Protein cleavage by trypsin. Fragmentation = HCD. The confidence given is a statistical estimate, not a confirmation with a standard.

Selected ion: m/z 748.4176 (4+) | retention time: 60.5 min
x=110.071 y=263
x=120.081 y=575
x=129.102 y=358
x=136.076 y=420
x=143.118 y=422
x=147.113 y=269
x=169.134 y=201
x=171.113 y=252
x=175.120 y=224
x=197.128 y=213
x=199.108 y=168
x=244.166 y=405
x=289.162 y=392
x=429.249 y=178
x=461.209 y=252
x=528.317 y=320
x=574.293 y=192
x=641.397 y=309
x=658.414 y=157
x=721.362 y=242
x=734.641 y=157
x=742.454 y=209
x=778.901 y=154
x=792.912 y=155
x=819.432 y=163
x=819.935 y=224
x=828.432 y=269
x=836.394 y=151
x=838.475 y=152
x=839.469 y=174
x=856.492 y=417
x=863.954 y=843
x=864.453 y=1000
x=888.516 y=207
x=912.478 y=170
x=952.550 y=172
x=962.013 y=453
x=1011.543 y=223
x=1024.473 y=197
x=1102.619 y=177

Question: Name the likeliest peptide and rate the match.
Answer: {"AVYSAITHLGVTHFSAAPVVLNTIVNAPK": 0.99}

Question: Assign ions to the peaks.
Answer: b17(2+) M+1 864.453; b17(2+) 863.954; imm F 120.081; b19(2+) 962.013; a2 143.118; imm Y 136.076; y8 856.492; y2 244.166; y1-H2O 129.102; y5 528.317; y6 641.397; b16(2+) 828.432; y1 147.113; imm H 110.071; b2 171.113; b16-H2O(2+) M+1 819.935; b20(2+) 1011.543; int PV 197.128; y7 742.454; int PV-CO 169.134; y4 429.249; y8-NH3 839.469; y9-NH3 952.550; b18(2+) 912.478; b16-H2O(2+) 819.432; b15(2+) 792.912; y8-H2O 838.475